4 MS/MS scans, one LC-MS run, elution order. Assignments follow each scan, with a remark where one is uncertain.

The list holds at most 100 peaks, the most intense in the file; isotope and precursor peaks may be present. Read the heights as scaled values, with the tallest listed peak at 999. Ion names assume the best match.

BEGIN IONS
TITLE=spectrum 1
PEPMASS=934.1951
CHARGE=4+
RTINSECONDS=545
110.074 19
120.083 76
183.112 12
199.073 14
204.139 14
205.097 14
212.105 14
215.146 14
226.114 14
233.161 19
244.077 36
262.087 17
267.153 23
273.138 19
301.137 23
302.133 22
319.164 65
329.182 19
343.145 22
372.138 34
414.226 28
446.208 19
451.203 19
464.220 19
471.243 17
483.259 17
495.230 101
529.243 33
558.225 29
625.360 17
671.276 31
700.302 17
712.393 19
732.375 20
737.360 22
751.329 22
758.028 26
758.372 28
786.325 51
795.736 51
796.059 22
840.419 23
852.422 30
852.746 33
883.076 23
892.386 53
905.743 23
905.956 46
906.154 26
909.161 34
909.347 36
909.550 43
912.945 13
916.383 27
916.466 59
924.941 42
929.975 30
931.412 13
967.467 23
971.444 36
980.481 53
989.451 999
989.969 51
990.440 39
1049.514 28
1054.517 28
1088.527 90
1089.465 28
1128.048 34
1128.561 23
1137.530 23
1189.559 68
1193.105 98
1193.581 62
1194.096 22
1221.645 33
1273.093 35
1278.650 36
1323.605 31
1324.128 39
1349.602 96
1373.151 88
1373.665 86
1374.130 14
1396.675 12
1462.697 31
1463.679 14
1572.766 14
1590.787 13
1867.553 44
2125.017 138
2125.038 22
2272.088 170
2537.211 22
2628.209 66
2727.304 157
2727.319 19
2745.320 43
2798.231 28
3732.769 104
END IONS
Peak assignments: immonium H (110.074); immonium F (120.083); int. PN (212.105); int. C[+57.0215]T-18 (244.077); int. C[+57.0215]T (262.087); y3-17 (302.133); y3 (319.164); b9^2 (483.259); y8^2 (495.230); int. NWLD (529.243); y6 (732.375); b22^3 (758.028); int. PC[+57.0215]NWLD (786.325); b23^3 (795.736); y7 (892.386); y8-18 (971.444); b20-18^2 (980.481); y8 (989.451); b21-17^2 (1054.517); y9 (1088.527); b22-17^2 (1128.048); y10 (1189.559); b23^2 (1193.105); b12 (1221.645); b24^2 (1273.093); b13 (1278.650); b25^2 (1323.605); y11 (1349.602); b26^2 (1373.151); y12 (1462.697); b16-18 (1572.766); b16 (1590.787); b21 (2125.017); b22 (2272.088); b25-18 (2628.209); b26-18 (2727.304); b26 (2745.320)
Proposed peptides:
1) HTKPGILSMANAGPNTN[+0.9840]GSQFFIC[+57.0215]TVPC[+57.0215]NWLDGK [moderate, 70%]
2) HTKPGILSMANAGPNTNGSQ[+0.9840]FFIC[+57.0215]TVPC[+57.0215]NWLDGK [very low, 10%]
3) HTKPGILSMANAGPN[+0.9840]TNGSQFFIC[+57.0215]TVPC[+57.0215]NWLDGK [very low, 5%]
Same sequence; the site is what is uncertain.

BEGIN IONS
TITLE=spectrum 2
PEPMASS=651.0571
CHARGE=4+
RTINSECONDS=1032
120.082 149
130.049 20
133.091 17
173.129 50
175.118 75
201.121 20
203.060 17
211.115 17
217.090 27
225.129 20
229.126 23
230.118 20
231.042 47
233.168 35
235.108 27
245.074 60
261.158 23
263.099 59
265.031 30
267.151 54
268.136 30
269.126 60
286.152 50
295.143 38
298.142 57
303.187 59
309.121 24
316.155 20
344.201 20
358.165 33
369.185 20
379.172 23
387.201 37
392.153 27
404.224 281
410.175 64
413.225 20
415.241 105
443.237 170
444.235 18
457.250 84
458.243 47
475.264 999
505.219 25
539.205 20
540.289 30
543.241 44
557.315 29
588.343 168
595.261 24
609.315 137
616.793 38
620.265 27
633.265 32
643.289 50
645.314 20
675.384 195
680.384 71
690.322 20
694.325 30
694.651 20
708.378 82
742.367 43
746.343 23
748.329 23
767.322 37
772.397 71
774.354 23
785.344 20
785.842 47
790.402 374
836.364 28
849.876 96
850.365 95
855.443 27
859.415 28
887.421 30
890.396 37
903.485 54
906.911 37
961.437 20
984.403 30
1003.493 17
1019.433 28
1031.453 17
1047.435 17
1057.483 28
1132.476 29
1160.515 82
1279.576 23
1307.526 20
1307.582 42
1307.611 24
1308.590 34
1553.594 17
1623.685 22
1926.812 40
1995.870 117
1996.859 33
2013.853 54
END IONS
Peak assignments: immonium F (120.082); int. SI-28 (173.129); y1 (175.118); int. SI (201.121); b2-17 (211.115); y4-18^2 (229.126); int. FD-28 (235.108); int. DE (245.074); int. LF (261.158); int. FD (263.099); b3-18 (267.151); b3-17 (268.136); y2-17 (286.152); int. FF (295.143); y3-17 (387.201); y3 (404.224); a5 (415.241); b5 (443.237); y4-18 (457.250); y4-17 (458.243); y4 (475.264); b6 (540.289); y5 (588.343); y6 (675.384); y7-18 (772.397); b12^2 (785.344); y7 (790.402); b13^2 (849.876); y8 (903.485); a8 (1019.433); y15^2 (1031.453); b8 (1047.435); b9 (1160.515); b10 (1307.582); b10 13C (1308.590); b15 (1926.812); b16-18 (1995.870); b16-18 13C (1996.859); b16 (2013.853)
Proposed peptides:
1) ARGSAPC[+305.0682]VLFFDELDSIATQR [low, 55%]

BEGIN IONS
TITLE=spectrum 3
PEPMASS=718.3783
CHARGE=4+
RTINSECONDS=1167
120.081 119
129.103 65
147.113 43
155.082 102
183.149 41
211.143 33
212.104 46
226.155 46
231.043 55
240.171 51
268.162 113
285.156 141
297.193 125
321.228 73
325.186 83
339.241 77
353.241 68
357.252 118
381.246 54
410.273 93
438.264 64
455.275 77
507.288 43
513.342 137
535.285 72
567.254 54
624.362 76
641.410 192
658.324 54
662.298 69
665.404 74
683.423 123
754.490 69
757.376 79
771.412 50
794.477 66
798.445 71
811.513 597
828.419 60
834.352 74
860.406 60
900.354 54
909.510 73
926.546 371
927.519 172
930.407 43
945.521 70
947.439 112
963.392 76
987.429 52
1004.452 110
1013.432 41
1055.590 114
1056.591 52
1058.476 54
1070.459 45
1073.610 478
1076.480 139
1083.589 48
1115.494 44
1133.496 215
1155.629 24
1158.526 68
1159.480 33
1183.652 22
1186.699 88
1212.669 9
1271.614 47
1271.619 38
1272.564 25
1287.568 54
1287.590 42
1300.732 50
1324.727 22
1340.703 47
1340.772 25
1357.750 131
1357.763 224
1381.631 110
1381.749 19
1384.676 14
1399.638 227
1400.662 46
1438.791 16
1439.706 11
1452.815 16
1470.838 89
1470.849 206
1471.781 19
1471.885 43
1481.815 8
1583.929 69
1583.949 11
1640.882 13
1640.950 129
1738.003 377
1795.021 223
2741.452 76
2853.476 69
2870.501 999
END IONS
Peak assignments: immonium F (120.081); y1-18 (129.103); y1 (147.113); int. GP (155.082); int. PL-28 (183.149); int. PL (211.143); int. GPG (212.104); b2 (226.155); int. LGN (285.156); b3-18 (321.228); int. LGPG (325.186); b3 (339.241); y3 (357.252); int. GIQR (455.275); y4 (513.342); b8^2 (567.254); y5 (641.410); y6 (754.490); b12^2 (757.376); y7-17 (794.477); y7 (811.513); b5 (834.352); y8-17 (909.510); y8 (926.546); b6 (963.392); y9-18 (1055.590); y9-18 13C (1056.591); b7-18 (1058.476); y9 (1073.610); b7 (1076.480); b8-18 (1115.494); b8 (1133.496); y10 (1186.699); b10 (1287.568); y11 (1300.732); y12 (1357.763); b11 (1400.662); y13-18 (1452.815); y13 (1470.838); y14 (1583.929); y15 (1640.950); y16 (1738.003); y17 (1795.021); precursor (2870.501)
Proposed peptides:
1) KPLSC[+305.0682]ELGPGILGNIFDGIQRPLK [high, 85%]
Stretches of unproven order: K1-P2, S4-C5, P22-L23

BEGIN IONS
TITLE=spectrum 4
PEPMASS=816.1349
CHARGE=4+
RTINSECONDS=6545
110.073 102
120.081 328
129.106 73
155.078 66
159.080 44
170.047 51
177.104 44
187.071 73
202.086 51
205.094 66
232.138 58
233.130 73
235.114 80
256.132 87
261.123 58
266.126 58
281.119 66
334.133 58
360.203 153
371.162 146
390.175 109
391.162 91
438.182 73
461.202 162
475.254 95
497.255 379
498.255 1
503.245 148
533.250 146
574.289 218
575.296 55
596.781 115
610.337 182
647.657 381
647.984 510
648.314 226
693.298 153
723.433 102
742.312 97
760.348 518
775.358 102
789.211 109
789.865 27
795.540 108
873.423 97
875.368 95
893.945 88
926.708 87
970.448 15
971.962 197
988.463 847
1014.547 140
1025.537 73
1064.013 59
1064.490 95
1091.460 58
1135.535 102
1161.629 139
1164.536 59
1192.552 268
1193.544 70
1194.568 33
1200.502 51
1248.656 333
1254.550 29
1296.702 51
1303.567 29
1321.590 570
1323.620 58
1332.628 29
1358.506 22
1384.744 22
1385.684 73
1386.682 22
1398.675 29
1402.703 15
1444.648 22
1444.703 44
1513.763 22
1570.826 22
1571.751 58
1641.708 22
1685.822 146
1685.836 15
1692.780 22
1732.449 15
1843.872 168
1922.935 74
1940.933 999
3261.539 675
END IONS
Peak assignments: immonium H (110.073); immonium F (120.081); int. GE (187.071); y2 (232.138); int. PY-28 (233.130); int. PY (261.123); int. QH (266.126); y3 (360.203); int. PYEA (461.202); a4 (475.254); y4 (497.255); y4 13C (498.255); b4 (503.245); b5 (574.289); b5 13C (575.296); y5 (610.337); y17^3 (647.657); y6 (723.433); b7 (760.348); b8 (873.423); y15^2 (893.945); b9-18 (970.448); b9 (988.463); y8 (1014.547); y19^2 (1064.013); b10 (1135.535); y9 (1161.629); b11 (1192.552); y10 (1248.656); b12-18 (1303.567); b12 (1321.590); y11 (1385.684); y11 13C (1386.682); y26^2 (1444.648); y12 (1513.763); y14 (1685.822); y16 (1843.872); y17-18 (1922.935); y17 (1940.933); precursor (3261.539)
Proposed peptides:
1) LPYEAGEIDFGEPGTN[+0.9840]GQHSFYQLIHQGR [high, 95%]
Stretches of unproven order: L1-Y3, G6-E7, N16-G17, Y22-Q23, G28-R29

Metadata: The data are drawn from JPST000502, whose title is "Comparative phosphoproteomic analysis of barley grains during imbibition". The sample: organism: Hordeum vulgare; strain: Golden Promise; material: embryo; extract: phosphopeptide enrichment (HAMMOC, titania). For digestion, trypsin was used. Spectra were acquired on TripleTOF 5600.